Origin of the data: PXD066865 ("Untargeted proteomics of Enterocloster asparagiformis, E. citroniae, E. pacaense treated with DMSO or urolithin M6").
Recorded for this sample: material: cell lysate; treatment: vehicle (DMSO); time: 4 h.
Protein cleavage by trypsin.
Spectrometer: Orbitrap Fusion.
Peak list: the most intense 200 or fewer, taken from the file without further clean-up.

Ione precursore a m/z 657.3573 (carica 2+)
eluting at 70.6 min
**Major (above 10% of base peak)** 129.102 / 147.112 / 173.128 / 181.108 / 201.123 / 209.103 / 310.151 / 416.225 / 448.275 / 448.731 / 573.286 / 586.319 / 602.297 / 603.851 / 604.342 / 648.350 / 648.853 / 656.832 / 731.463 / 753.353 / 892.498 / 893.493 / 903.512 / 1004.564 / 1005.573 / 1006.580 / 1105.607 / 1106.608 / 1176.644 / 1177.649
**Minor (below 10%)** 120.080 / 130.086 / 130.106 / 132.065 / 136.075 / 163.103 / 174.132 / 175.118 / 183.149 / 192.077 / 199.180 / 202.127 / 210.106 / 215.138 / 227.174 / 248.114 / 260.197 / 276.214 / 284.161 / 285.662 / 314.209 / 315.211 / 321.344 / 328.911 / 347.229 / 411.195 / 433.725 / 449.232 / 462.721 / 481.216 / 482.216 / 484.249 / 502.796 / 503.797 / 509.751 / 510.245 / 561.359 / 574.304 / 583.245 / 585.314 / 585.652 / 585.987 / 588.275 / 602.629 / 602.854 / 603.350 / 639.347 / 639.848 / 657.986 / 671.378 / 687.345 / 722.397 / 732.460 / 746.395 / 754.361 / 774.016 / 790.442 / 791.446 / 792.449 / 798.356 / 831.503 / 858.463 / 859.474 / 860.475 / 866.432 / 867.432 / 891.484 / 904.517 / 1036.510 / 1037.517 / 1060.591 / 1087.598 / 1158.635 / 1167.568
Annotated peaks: y1-H2O = 129.102 | y1-NH3 = 130.086 | y1-H2O M+1 = 130.106 | y1 = 147.112 | internal SL-CO = 173.128 | internal SL-CO M+1 = 174.132 | a2 = 181.108 | internal IL-CO = 199.180 | internal SL = 201.123 | internal SL M+1 = 202.127 | b2 = 209.103 | b2 M+1 = 210.106 | internal LT = 215.138 | internal IL = 227.174 | y2 = 260.197 | b3 = 310.151 | y3 = 347.229 | b4 = 411.195 | b9^2+ = 433.725 | y4 = 448.275 | b10^2+ = 484.249 | y5 = 561.359 | b6 = 583.245 | precursor-H2O^2+ = 648.350 | precursor-H2O^2+ M+1 = 648.853 | y7 = 731.463 | y7 M+1 = 732.460 | b8 = 753.353 | b8 M+1 = 754.361 | b9 = 866.432 | b9 M+1 = 867.432 | y9 = 903.512 | y9 M+1 = 904.517 | y10 = 1004.564 | y10 M+1 = 1005.573 | y10 M+2 = 1006.580 | b11-H2O = 1036.510 | b11-H2O M+1 = 1037.517 | y11-H2O = 1087.598 | y11 = 1105.607 | y11 M+1 = 1106.608 | y12-H2O = 1158.635 | y12 = 1176.644 | y12 M+1 = 1177.649
First choice: HATTGDGILTSLK, probability 99%
Elemental formula: C56H96N16O20
Calculated mass: 1312.6987 Da
Error: +1.0 ppm
Intensity explained: 66%
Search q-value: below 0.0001
Precursor neutral mass: 1312.700 Da
Order not fixed by the main ion series: G5-D6, G7-I8